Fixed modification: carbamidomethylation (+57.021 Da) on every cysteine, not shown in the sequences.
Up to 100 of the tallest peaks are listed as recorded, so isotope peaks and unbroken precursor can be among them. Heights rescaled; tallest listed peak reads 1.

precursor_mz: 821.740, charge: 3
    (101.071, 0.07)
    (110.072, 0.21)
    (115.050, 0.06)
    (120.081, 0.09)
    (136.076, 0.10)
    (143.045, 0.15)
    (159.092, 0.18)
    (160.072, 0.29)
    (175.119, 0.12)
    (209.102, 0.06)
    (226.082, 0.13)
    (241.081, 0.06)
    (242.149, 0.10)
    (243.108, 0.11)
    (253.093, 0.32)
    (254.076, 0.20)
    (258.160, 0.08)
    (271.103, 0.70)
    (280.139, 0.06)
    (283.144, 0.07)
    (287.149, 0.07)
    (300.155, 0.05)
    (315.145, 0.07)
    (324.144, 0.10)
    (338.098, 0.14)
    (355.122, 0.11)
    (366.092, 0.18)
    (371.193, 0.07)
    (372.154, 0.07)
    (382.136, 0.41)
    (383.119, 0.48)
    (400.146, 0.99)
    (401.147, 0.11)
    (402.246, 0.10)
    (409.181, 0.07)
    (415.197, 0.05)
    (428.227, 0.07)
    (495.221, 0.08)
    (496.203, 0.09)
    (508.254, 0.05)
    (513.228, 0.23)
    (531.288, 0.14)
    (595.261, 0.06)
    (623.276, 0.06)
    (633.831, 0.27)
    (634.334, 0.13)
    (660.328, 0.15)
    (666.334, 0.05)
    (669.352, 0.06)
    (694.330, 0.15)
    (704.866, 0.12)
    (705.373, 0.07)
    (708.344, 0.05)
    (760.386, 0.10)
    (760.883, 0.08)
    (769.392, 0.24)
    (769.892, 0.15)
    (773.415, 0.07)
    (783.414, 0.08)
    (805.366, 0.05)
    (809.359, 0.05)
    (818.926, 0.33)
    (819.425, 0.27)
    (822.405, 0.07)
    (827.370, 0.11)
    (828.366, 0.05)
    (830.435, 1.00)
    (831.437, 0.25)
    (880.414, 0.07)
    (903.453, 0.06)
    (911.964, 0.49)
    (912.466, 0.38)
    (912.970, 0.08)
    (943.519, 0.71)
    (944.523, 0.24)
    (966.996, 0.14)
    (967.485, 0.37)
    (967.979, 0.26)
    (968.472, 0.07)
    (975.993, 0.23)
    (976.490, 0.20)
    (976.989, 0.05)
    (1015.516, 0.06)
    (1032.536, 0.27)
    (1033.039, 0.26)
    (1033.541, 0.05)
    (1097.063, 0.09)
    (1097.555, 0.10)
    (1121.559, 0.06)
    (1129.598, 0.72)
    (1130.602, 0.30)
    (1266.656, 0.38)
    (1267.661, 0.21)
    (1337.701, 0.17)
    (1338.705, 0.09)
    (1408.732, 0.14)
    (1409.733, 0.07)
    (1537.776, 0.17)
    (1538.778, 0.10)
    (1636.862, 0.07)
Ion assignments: [(101.07, "Q immonium"), (110.07, "H immonium"), (115.05, "a1"), (143.05, "b1"), (159.09, "W immonium"), (175.12, "y1"), (209.10, "internal AH"), (242.15, "internal LQ"), (243.11, "a2"), (253.09, "b2-H2O"), (254.08, "b2-NH3"), (271.10, "b2"), (280.14, "internal AAH"), (287.15, "internal QW-CO"), (300.16, "internal VEA"), (315.15, "internal QW"), (324.14, "internal HW"), (371.19, "internal QEL"), (372.15, "a3"), (382.14, "b3-H2O"), (383.12, "b3-NH3"), (400.15, "b3"), (401.15, "b3 13C"), (402.25, "y3"), (409.18, "internal EAAH"), (415.20, "internal WVE"), (428.23, "internal LQW"), (495.22, "b4-H2O"), (496.20, "b4-NH3"), (513.23, "b4"), (531.29, "y4"), (623.28, "b5-H2O"), (633.83, "y10 2+"), (634.33, "y10 2+ 13C"), (660.33, "y5"), (669.35, "y11 2+"), (704.87, "y12 2+"), (705.37, "y12 2+ 13C"), (760.39, "y13-H2O 2+"), (760.88, "y13-H2O 2+ 13C"), (769.39, "y13 2+"), (769.89, "y13 2+ 13C"), (773.42, "y6"), (809.36, "b6-H2O"), (818.93, "y14 2+"), (819.43, "y14 2+ 13C"), (827.37, "b6"), (830.44, "y7"), (831.44, "y7 13C"), (903.45, "y15-NH3 2+"), (911.96, "y15 2+"), (912.47, "y15 2+ 13C"), (912.97, "y15 2+ 13C2"), (943.52, "y8"), (944.52, "y8 13C"), (967.00, "y16-H2O 2+"), (967.49, "y16-NH3 2+"), (967.98, "y16-NH3 2+ 13C"), (968.47, "y16-NH3 2+ 13C2"), (975.99, "y16 2+"), (976.49, "y16 2+ 13C"), (976.99, "y16 2+ 13C2"), (1032.54, "y17 2+"), (1033.04, "y17 2+ 13C"), (1033.54, "y17 2+ 13C2"), (1097.06, "y18 2+"), (1097.56, "y18 2+ 13C"), (1129.60, "y9"), (1130.60, "y9 13C"), (1266.66, "y10"), (1267.66, "y10 13C"), (1337.70, "y11"), (1338.71, "y11 13C"), (1408.73, "y12"), (1409.73, "y12 13C"), (1537.78, "y13"), (1538.78, "y13 13C")]
Match: (fo)-NQELQWVEAAHWIGLEENLR [tentative, 60%]
Observed mass: 2462.198 Da

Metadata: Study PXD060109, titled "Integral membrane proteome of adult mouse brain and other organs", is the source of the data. Source organism: Mus musculus. Sample conditions: genotype: wild type; material: spleen; extract: integral membrane fraction (carbonate-extracted); time: adult. The peptides result from digestion with trypsin.